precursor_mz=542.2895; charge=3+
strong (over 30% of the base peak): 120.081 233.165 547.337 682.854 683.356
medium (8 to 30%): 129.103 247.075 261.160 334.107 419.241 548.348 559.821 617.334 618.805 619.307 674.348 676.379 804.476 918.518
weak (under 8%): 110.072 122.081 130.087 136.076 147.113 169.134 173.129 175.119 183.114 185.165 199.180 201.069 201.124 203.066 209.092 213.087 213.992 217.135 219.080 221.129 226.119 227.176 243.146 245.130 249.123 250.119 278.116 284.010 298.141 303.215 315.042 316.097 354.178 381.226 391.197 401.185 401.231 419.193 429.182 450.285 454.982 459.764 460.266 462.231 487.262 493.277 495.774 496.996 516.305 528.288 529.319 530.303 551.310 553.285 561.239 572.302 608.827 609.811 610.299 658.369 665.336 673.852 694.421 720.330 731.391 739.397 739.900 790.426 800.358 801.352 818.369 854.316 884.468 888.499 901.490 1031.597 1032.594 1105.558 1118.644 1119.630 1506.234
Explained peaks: y1 147.113; y2 303.215; y3 450.285; y4 547.337; y5 676.379; y6 804.476; y7 918.518; y7^2 459.764; y8 1031.597; y8^2 516.305; y9 1118.644; y9^2 559.821; y10^2 617.334; y11^2 682.854; y12^2 739.397; b2 261.160; y1-H2O 129.103; y1-NH3 130.087; y5-H2O 658.369; y7-NH3 901.490; y9-NH3^2 551.310; y10-NH3^2 608.827; y11-H2O^2 673.852; y11-NH3^2 674.348; a2 233.165; int(SL-CO) 173.129; int(SL-H2O) 183.114; int(SL) 201.124; int(DS) 203.066; int(PF-CO) 217.135; int(MD-CO) 219.080; int(NK) 243.146; int(PF) 245.130; int(MD) 247.075; int(MDS-H2O) 316.097; int(MDS) 334.107; int(PFR) 401.231; Imm-F 120.081; y11^2+i 683.356; y12^2+i 739.900; y8+i 1032.594
Matches:
* FIMDSLNKEPFRK (99%)
Modifications: none; Elemental formula: C74H117N19O20S; Bonds covered: 12 of 12; Source protein: Intraflagellar transport protein 81 homolog (IFT81, Q8WYA0); Measured neutral mass: 1623.847 Da

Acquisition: Sample origin: Homo sapiens. Digestion enzyme: trypsin. Precursor fragmentation: HCD.